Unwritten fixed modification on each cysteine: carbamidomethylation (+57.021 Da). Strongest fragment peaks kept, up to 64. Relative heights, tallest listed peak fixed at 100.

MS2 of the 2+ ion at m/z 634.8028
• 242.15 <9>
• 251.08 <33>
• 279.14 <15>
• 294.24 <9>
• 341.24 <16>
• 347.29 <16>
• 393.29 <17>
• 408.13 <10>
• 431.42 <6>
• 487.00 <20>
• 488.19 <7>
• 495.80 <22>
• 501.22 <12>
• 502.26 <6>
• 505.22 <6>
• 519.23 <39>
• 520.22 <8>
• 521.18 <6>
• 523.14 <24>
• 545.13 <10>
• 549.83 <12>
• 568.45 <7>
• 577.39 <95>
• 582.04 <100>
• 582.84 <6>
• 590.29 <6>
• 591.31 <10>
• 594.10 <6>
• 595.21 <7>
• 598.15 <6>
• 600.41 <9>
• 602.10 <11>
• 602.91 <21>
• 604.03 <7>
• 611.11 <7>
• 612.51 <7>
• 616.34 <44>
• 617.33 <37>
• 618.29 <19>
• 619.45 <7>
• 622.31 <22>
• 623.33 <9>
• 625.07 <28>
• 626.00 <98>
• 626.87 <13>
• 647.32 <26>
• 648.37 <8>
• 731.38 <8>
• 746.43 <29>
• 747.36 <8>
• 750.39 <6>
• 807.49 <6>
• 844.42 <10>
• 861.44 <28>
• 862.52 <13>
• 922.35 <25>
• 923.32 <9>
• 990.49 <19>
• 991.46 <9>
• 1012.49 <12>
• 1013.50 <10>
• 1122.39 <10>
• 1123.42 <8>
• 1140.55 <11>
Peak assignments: [(347.29, "y3 +TVK"), (519.23, "y5 +GD"), (647.32, "y6 +K"), (746.43, "y7 +V"), (861.44, "y8 +D"), (431.42, "y8++"), (990.49, "y9 +E"), (495.80, "y9++"), (577.39, "y10++ +Y"), (279.14, "b2 +DY"), (408.13, "b3 +E"), (523.14, "b4 +D"), (622.31, "b5 +V"), (750.39, "b6 +K"), (807.49, "b7 +G"), (922.35, "b8 +D"), (1122.39, "b10 +TV"), (501.22, "y5-H2O"), (844.42, "y8-NH3"), (568.45, "y10-H2O++"), (505.22, "b4-H2O"), (251.08, "a2"), (626.00, "precursor-H2O++"), (520.22, "y5 13C"), (623.33, "b5 13C"), (648.37, "y6 13C"), (747.36, "y7 13C"), (862.52, "y8 13C"), (923.32, "b8 13C"), (991.46, "y9 13C"), (1123.42, "b10 13C")]
Putative peptide: DYEDVKGDTVK
Match probability: 99%
Also possible: -
PTMs: none
Theoretical neutral mass: 1267.5932 Da
Mass error: -1.7 ppm
Share of listed intensity explained: 56%
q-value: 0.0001
Precursor neutral mass: 1267.591 Da

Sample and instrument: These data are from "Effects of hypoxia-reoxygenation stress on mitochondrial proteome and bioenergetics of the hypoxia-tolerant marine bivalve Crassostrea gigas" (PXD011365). This one is from Magallana gigas. Experimental condition: material: gill mitochondria; extract: phosphoprotein-enriched mitochondrial proteins. Protease: trypsin. Expect fragment mass errors of up to 0.5 m/z.